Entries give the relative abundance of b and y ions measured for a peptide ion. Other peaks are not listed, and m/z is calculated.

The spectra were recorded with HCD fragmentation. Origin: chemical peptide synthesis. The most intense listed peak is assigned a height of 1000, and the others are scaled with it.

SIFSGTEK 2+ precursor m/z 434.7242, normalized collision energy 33
#1 mz:147.1128 int:180 [y1]
#2 mz:201.1234 int:200 [b2]
#3 mz:276.1554 int:120 [y2]
#4 mz:334.6661 int:10 [y6(2+)]
#5 mz:377.2031 int:80 [y3]
#6 mz:391.2082 int:90 [y7(2+)]
#7 mz:434.2245 int:210 [y4]
#8 mz:435.2238 int:50 [b4]
#9 mz:521.2566 int:370 [y5]
#10 mz:668.3250 int:1000 [y6]

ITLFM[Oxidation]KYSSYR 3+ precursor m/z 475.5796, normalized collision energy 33
#1 mz:175.1190 int:150 [y1]
#2 mz:215.1390 int:500 [b2]
#3 mz:338.1823 int:50 [y2]
#4 mz:402.2060 int:130 [y6(2+)]
#5 mz:425.2143 int:140 [y3]
#6 mz:475.2915 int:180 [b4]
#7 mz:475.7237 int:370 [y7(2+)]
#8 mz:512.2463 int:580 [y4]
#9 mz:549.2579 int:620 [y8(2+)]
#10 mz:605.7999 int:330 [y9(2+)]
#11 mz:656.3237 int:390 [y10(2+)]
#12 mz:675.3097 int:1000 [y5]
#13 mz:803.4046 int:730 [y6]
#14 mz:950.4400 int:210 [y7]
#15 mz:1097.5084 int:140 [y8]

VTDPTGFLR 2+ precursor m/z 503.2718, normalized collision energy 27
#1 mz:175.1190 int:20 [y1]
#2 mz:201.1234 int:260 [b2]
#3 mz:288.2030 int:20 [y2]
#4 mz:316.1503 int:80 [b3]
#5 mz:345.7003 int:420 [y6(2+)]
#6 mz:403.2138 int:140 [y7(2+)]
#7 mz:435.2714 int:20 [y3]
#8 mz:453.7376 int:20 [y8(2+)]
#9 mz:492.2929 int:90 [y4]
#10 mz:593.3406 int:110 [y5]
#11 mz:690.3933 int:1000 [y6]
#12 mz:805.4203 int:700 [y7]
#13 mz:906.4680 int:240 [y8]

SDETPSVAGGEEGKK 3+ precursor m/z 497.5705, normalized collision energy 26
#1 mz:147.1128 int:20 [y1]
#2 mz:203.0663 int:340 [b2]
#3 mz:332.1089 int:90 [b3]
#4 mz:332.2292 int:20 [y3]
#5 mz:352.6823 int:40 [y7(2+)]
#6 mz:388.2009 int:100 [y8(2+)]
#7 mz:433.1565 int:90 [b4]
#8 mz:437.7351 int:20 [y9(2+)]
#9 mz:461.2718 int:20 [y4]
#10 mz:481.2511 int:30 [y10(2+)]
#11 mz:529.7775 int:1000 [y11(2+)]
#12 mz:580.3013 int:390 [y12(2+)]
#13 mz:617.2413 int:30 [b6]
#14 mz:644.8226 int:480 [y13(2+)]
#15 mz:647.3359 int:50 [y6]
#16 mz:702.3361 int:150 [y14(2+)]
#17 mz:704.3574 int:180 [y7]
#18 mz:716.3098 int:30 [b7]
#19 mz:775.3945 int:190 [y8]
#20 mz:874.4629 int:40 [y9]
#21 mz:961.4949 int:30 [y10]
#22 mz:1058.5476 int:50 [y11]

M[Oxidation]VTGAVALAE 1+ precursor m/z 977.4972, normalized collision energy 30
#1 mz:247.1111 int:430 [b2]
#2 mz:348.1588 int:220 [b3]
#3 mz:403.2187 int:80 [y4]
#4 mz:405.1802 int:200 [b4]
#5 mz:476.2173 int:1000 [b5]
#6 mz:575.2858 int:590 [b6]
#7 mz:646.3229 int:510 [b7]
#8 mz:731.3934 int:120 [y8]
#9 mz:759.4069 int:200 [b8]

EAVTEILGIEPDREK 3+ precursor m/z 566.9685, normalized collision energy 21
#1 mz:201.0870 int:70 [b2]
#2 mz:300.1554 int:30 [b3]
#3 mz:322.6718 int:20 [y5(2+)]
#4 mz:387.1931 int:40 [y6(2+)]
#5 mz:472.2458 int:190 [y8(2+)]
#6 mz:528.7878 int:250 [y9(2+)]
#7 mz:585.3299 int:470 [y10(2+)]
#8 mz:644.3362 int:30 [y5]
#9 mz:649.8512 int:500 [y11(2+)]
#10 mz:700.3750 int:1000 [y12(2+)]
#11 mz:749.9092 int:230 [y13(2+)]
#12 mz:773.3788 int:10 [y6]
#13 mz:785.4278 int:20 [y14(2+)]

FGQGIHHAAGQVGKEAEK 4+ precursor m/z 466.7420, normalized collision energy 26
#1 mz:147.1128 int:60 [y1]
#2 mz:205.0972 int:130 [b2]
#3 mz:331.1794 int:30 [y6(2+)]
#4 mz:333.1557 int:30 [b3]
#5 mz:347.1925 int:20 [y3]
#6 mz:380.7136 int:30 [y7(2+)]
#7 mz:389.1932 int:20 [b7(2+)]
#8 mz:408.8826 int:90 [y12(3+)]
#9 mz:454.5689 int:80 [y13(3+)]
#10 mz:476.2351 int:40 [y4]
#11 mz:492.2635 int:20 [y14(3+)]
#12 mz:508.7722 int:40 [y10(2+)]
#13 mz:511.2707 int:380 [y15(3+)]
#14 mz:544.2908 int:90 [y11(2+)]
#15 mz:552.7703 int:60 [b11(2+)]
#16 mz:553.9569 int:150 [y16(3+)]
#17 mz:572.9641 int:1000 [y17(3+)]
#18 mz:602.3045 int:30 [b12(2+)]
#19 mz:612.8202 int:100 [y12(2+)]
#20 mz:640.3202 int:30 [b6]
#21 mz:661.3515 int:130 [y6]
#22 mz:681.3497 int:80 [y13(2+)]
#23 mz:760.4199 int:50 [y7]
#24 mz:766.4024 int:90 [y15(2+)]
#25 mz:777.3791 int:20 [b7]
#26 mz:794.9026 int:20 [b16(2+)]
#27 mz:945.5000 int:20 [y9]

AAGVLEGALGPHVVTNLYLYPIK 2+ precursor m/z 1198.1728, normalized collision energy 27
#1 mz:147.1128 int:120 [y1]
#2 mz:299.1714 int:100 [b4]
#3 mz:357.2496 int:1000 [y3]
#4 mz:412.2554 int:80 [b5]
#5 mz:520.3130 int:370 [y4]
#6 mz:541.2980 int:70 [b6]
#7 mz:598.3195 int:80 [b7]
#8 mz:633.3970 int:90 [y5]
#9 mz:669.3566 int:300 [b8]
#10 mz:782.4407 int:230 [b9]
#11 mz:796.4603 int:100 [y6]
#12 mz:800.4463 int:90 [b17(2+)]
#13 mz:839.4622 int:140 [b10]
#14 mz:863.9982 int:90 [y15(2+)]
#15 mz:881.9780 int:100 [b18(2+)]
#16 mz:899.5167 int:30 [y16(2+)]
#17 mz:928.0275 int:260 [y17(2+)]
#18 mz:938.5200 int:70 [b19(2+)]
#19 mz:992.5488 int:90 [y18(2+)]
#20 mz:1023.5873 int:40 [y8]
#21 mz:1049.0908 int:110 [y19(2+)]
#22 mz:1068.5780 int:60 [b21(2+)]
#23 mz:1073.5739 int:60 [b12]
#24 mz:1124.6350 int:110 [y9]
#25 mz:1127.1357 int:100 [y21(2+)]
#26 mz:1172.6422 int:160 [b13]
#27 mz:1223.7035 int:180 [y10]
#28 mz:1271.7107 int:110 [b14]
#29 mz:1322.7719 int:60 [y11]
#30 mz:1372.7583 int:40 [b15]
#31 mz:1486.8013 int:40 [b16]
#32 mz:1556.8835 int:300 [y13]
#33 mz:1599.8854 int:60 [b17]
#34 mz:1613.9050 int:420 [y14]
#35 mz:1726.9890 int:120 [y15]
#36 mz:1762.9486 int:70 [b18]
#37 mz:1855.0476 int:70 [y17]
#38 mz:1876.0327 int:170 [b19]
#39 mz:1984.0902 int:60 [y18]

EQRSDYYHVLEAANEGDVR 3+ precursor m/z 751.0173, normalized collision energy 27
#1 mz:175.1190 int:39 [y1]
#2 mz:274.1874 int:474 [y2]
#3 mz:446.2358 int:53 [y4]
#4 mz:540.2307 int:1000 [b8(2+)]
#5 mz:575.2784 int:39 [y5]
#6 mz:589.7649 int:553 [b9(2+)]
#7 mz:616.2686 int:79 [b5]
#8 mz:646.3069 int:237 [b10(2+)]
#9 mz:655.3284 int:53 [y12(2+)]
#10 mz:689.3213 int:118 [y6]
#11 mz:710.8282 int:329 [b11(2+)]
#12 mz:746.3468 int:211 [b12(2+)]
#13 mz:760.3584 int:211 [y7]
#14 mz:779.3318 int:66 [b6]
#15 mz:781.8654 int:66 [b13(2+)]
#16 mz:818.3917 int:13 [y14(2+)]
#17 mz:831.3955 int:276 [y8]
#18 mz:838.8868 int:26 [b14(2+)]
#19 mz:903.4081 int:39 [b15(2+)]
#20 mz:942.3952 int:395 [b7]
#21 mz:960.4381 int:342 [y9]
#22 mz:989.4323 int:158 [b17(2+)]
#23 mz:1073.5222 int:500 [y10]
#24 mz:1079.4541 int:92 [b8]
#25 mz:1172.5906 int:145 [y11]
#26 mz:1178.5225 int:26 [b9]

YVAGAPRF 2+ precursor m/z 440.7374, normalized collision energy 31
#1 mz:166.0863 int:110 [y1]
#2 mz:263.1390 int:150 [b2]
#3 mz:419.2401 int:90 [y3]
#4 mz:490.2773 int:30 [y4]
#5 mz:547.2987 int:350 [y5]
#6 mz:618.3358 int:1000 [y6]

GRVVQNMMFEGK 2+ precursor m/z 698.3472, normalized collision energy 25
#1 mz:204.1343 int:1000 [y2]
#2 mz:916.4492 int:333 [b8]
#3 mz:1063.5176 int:333 [b9]
#4 mz:1192.5602 int:667 [b10]